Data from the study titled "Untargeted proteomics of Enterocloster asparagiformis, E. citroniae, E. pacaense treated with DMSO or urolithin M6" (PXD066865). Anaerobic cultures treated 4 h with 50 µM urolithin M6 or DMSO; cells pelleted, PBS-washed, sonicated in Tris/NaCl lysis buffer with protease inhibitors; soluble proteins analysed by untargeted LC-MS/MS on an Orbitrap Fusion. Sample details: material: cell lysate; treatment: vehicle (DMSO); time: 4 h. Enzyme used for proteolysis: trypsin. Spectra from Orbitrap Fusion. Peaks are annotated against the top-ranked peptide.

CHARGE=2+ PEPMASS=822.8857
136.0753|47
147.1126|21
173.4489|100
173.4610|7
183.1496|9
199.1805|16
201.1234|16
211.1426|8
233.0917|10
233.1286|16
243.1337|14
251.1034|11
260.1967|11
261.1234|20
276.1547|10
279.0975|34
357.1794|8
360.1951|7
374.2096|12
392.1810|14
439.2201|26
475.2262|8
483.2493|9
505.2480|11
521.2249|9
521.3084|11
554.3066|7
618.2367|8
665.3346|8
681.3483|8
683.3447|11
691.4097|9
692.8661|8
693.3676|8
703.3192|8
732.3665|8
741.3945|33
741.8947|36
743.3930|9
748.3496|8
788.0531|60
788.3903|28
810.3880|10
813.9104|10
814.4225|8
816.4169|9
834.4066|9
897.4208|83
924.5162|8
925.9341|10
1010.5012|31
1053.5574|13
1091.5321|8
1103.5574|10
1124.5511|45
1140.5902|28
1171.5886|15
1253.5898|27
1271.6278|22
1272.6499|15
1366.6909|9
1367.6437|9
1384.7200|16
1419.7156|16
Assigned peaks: immonium Y at 136.08 | y1 at 147.11 | a2 at 251.10 | y2 at 276.15 | b2 at 279.10 | IEN internal at 357.18 | b3 at 392.18 | y3 at 439.22 | b4 at 521.22 | b5-NH3 at 618.24 | y5 at 681.35 | b6 at 748.35 | y6 at 810.39 | y7 at 897.42 | y8 at 1010.50 | y9 at 1124.55 | y10 at 1253.59 | y11 at 1366.69
Plausible peptides:
1. YDIENLSEEIYEK 0.99
Intensity explained: 36% | Bond coverage: 10 of 12 | Protein's organism: Enterocloster citroniae
Further peaks fit a co-eluting peptide: YPLMSEIKEMYLK, charge 2, m/z 822.92; its peaks: y2 at 260.20 | b2 at 261.12 | b3 at 374.21 | b4 at 505.25 | y5 at 683.34 | b7 at 834.41 | y7 at 924.52 | y9 at 1140.59 | y11 at 1384.72